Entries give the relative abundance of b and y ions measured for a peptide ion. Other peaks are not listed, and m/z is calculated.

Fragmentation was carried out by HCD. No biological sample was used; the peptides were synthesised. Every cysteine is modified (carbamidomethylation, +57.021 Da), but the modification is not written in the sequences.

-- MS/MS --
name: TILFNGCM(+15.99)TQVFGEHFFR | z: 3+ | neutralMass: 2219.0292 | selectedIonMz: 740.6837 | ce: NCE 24
#mass/charge,Relative,ion
175.119,3.75,y1
215.139,71.34,b2
322.187,3.97,y2
328.223,33.64,b3
396.693,2.00,y6(2+)
469.256,5.21,y3
470.227,4.66,y7(2+)
475.292,4.24,b4
519.761,4.02,y8(2+)
583.791,3.67,y9(2+)
589.334,3.18,b5
606.315,3.11,y4
707.832,5.17,y11(2+)
735.357,7.47,y5
787.848,13.49,y12(2+)
792.379,10.23,y6
816.358,42.97,y13(2+)
873.380,69.82,y14(2+)
939.447,15.39,y7
946.914,78.17,y15(2+)
953.422,3.14,b8
1003.456,100.00,y16(2+)
1038.516,4.08,y8
1166.574,2.79,y9

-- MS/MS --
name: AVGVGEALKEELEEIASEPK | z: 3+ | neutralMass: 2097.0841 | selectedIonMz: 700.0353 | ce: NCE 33
#mass/charge,Relative,ion
147.113,7.78,y1
171.113,59.42,b2
228.134,59.91,b3
244.166,95.02,y2
327.203,10.70,b4
373.208,5.63,y3
384.224,2.16,b5
460.240,18.68,y4
513.267,3.16,b6
531.277,45.68,y5
542.288,2.11,b11(2+)
584.304,3.61,b7
598.830,3.88,b12(2+)
644.361,20.96,y6
663.351,2.53,b13(2+)
697.388,6.03,b8
701.359,16.56,y12(2+)
727.872,2.64,b14(2+)
757.901,9.05,y13(2+)
773.404,19.97,y7
784.414,11.68,b15(2+)
793.420,8.86,y14(2+)
857.941,7.13,y15(2+)
863.449,4.88,b17(2+)
886.452,79.39,y16(2+)
902.447,18.27,y8
935.986,8.65,y17(2+)
954.525,4.04,b10
964.497,100.00,y18(2+)
1015.531,9.95,y9
1083.568,14.37,b11
1144.573,9.44,y10
1196.652,9.80,b12
1273.616,22.49,y11
1401.711,12.04,y12
1514.795,2.54,y13

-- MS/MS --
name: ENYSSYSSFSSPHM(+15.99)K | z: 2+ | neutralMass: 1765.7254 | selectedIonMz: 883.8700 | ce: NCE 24
#mass/charge,Relative,ion
147.113,4.30,y1
244.093,45.68,b2
294.148,31.86,y2
407.156,27.69,b3
431.207,13.92,y3
494.188,16.05,b4
528.260,73.93,y4
581.220,5.13,b5
593.763,4.35,y10(2+)
615.292,37.99,y5
680.796,18.19,y12(2+)
702.324,50.29,y6
744.284,10.55,b6
762.327,55.27,y13(2+)
819.349,11.76,y14(2+)
831.316,5.06,b7
849.392,32.86,y7
918.348,4.18,b8
936.424,49.22,y8
1023.456,100.00,y9
1186.520,62.99,y10
1273.552,44.34,y11
1360.584,42.82,y12
1473.592,4.35,b13
1523.647,5.51,y13

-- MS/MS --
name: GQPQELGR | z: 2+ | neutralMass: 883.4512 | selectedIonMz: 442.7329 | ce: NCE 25
#mass/charge,Relative,ion
175.119,3.21,y1
186.087,25.93,b2
232.140,2.25,y2
301.666,0.48,y5(2+)
345.224,2.64,y3
350.193,100.00,y6(2+)
474.267,4.99,y4
602.326,3.47,y5
699.378,79.59,y6

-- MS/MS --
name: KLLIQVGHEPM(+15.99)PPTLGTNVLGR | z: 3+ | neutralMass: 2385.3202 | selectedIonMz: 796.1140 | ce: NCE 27
#mass/charge,Relative,ion
175.119,10.82,y1
232.140,4.05,y2
242.186,7.34,b2
355.270,5.52,b3
468.354,4.78,b4
509.806,8.50,b9(2+)
514.298,2.52,y10(2+)
558.332,10.68,b10(2+)
558.336,10.68,y5
562.825,100.00,y11(2+)
631.850,32.42,b11(2+)
659.383,2.58,y6
680.376,3.59,b12(2+)
684.869,27.73,y13(2+)
695.481,4.57,b6
716.405,14.28,y7
779.427,3.51,b14(2+)
829.489,7.42,y8
846.430,9.06,y16(2+)
889.562,4.41,b8
895.965,9.72,y17(2+)
930.537,3.63,y9
959.994,8.86,y18(2+)
1016.536,7.18,y19(2+)
1018.604,24.44,b9
1027.589,16.78,y10
1073.078,11.38,y20(2+)
1124.642,41.48,y11
1129.620,7.14,y21(2+)
1262.693,14.61,b11
1368.730,5.27,y13

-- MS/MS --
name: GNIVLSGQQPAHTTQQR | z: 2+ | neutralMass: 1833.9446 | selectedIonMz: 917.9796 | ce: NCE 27
#mass/charge,Relative,ion
172.072,6.14,b2
175.119,11.19,y1
285.156,43.85,b3
384.224,35.23,b4
497.308,11.25,b5
532.284,9.12,y4
584.340,7.68,b6
633.331,21.64,y5
669.829,18.84,y12(2+)
726.371,25.61,y13(2+)
769.420,6.98,b8
770.390,15.42,y6
775.905,23.07,y14(2+)
832.447,5.58,y15(2+)
841.427,5.94,y7
897.479,19.59,b9
938.480,100.00,y8
1066.539,30.64,y9
1194.597,10.05,y10
1202.628,17.50,b12
1251.619,32.08,y11
1338.651,49.95,y12
1451.735,36.16,y13